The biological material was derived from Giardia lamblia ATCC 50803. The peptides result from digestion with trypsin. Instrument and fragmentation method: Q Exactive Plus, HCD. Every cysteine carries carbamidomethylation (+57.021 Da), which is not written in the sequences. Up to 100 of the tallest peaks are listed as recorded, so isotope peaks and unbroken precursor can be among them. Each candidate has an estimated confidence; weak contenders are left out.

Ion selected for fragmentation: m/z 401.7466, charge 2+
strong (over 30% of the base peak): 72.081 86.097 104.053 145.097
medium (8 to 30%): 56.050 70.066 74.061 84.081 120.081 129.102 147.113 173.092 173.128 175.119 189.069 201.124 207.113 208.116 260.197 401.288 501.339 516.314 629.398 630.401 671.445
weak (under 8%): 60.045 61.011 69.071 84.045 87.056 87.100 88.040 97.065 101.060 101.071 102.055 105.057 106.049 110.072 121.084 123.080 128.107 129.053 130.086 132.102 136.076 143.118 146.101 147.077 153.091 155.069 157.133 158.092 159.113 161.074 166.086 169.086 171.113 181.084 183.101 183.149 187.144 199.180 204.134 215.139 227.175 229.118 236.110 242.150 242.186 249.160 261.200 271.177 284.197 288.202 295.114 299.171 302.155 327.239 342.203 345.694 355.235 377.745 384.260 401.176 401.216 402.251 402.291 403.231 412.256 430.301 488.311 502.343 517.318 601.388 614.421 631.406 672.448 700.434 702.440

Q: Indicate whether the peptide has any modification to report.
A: No, nothing to report.

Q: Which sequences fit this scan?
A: MGLAGIIK
Certainty: confident, 99%
Close rivals: none

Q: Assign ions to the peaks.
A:
| m/z | ion |
|---|---|
| 84.081 | immonium K-NH3 |
| 86.097 | immonium L/I |
| 87.100 | immonium L/I 13C |
| 104.053 | immonium M |
| 105.057 | immonium M 13C |
| 129.102 | y(1)-H2O |
| 130.086 | y(1)-NH3 |
| 147.113 | y(1) |
| 161.074 | a(2) |
| 189.069 | b(2) |
| 242.150 | internal GLA |
| 242.186 | y(2)-H2O |
| 260.197 | y(2) |
| 261.200 | y(2) 13C |
| 284.197 | internal GII |
| 299.171 | internal GLAG |
| 302.155 | b(3) |
| 355.235 | internal LAGI |
| 430.301 | y(4) |
| 501.339 | y(5) |
| 502.343 | y(5) 13C |
| 614.421 | y(6) |
| 671.445 | y(7) |
| 672.448 | y(7) 13C |

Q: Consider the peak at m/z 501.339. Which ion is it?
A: m/z 501.339 = y(5); the last 5 residues (AGIIK), charge 1+.